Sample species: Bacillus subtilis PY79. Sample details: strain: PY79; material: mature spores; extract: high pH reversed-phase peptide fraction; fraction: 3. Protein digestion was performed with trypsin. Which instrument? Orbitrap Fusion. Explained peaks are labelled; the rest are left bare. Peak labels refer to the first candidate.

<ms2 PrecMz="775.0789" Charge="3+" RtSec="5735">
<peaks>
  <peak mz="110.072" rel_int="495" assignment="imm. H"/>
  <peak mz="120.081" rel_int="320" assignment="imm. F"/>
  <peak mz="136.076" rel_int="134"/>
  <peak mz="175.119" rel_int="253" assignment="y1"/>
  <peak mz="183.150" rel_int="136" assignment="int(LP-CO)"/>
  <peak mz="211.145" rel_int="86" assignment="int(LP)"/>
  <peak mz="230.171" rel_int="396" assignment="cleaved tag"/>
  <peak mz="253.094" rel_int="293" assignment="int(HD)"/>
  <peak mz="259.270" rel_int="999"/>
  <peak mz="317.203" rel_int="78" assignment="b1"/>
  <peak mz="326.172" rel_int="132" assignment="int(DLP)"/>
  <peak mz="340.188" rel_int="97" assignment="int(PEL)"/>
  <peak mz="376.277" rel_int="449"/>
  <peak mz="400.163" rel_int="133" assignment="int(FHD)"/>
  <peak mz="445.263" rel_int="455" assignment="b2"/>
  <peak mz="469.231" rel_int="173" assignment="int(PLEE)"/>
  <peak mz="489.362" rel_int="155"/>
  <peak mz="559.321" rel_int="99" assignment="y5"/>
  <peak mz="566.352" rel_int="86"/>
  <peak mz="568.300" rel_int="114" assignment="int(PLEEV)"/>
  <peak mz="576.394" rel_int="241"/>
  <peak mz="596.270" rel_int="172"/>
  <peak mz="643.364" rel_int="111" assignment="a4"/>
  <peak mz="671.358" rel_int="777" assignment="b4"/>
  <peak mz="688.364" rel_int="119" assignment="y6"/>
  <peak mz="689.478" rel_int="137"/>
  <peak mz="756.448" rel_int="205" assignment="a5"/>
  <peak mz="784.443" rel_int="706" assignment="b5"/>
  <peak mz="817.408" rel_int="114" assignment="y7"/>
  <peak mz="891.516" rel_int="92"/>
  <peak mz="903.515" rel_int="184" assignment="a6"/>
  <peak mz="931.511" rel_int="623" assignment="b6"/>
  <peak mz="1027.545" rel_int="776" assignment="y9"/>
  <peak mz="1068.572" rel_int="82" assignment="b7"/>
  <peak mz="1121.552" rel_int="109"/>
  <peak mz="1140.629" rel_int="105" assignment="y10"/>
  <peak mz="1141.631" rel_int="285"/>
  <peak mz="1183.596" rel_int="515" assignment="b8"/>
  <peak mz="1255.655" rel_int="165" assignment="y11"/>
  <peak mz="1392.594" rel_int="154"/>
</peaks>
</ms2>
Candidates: {"[TMT6plex]-SQPELFHDLPLEEVIGDR": "99%"}
Molecular formula: C101[13C]4H164N25[15N]O33
Theoretical neutral mass: 2322.2059 Da
Precursor mass error: +3.9 ppm
Protein's organism: Bacillus subtilis
Order not fixed by the main ion series: P3-E4, P10-L11, V14-D17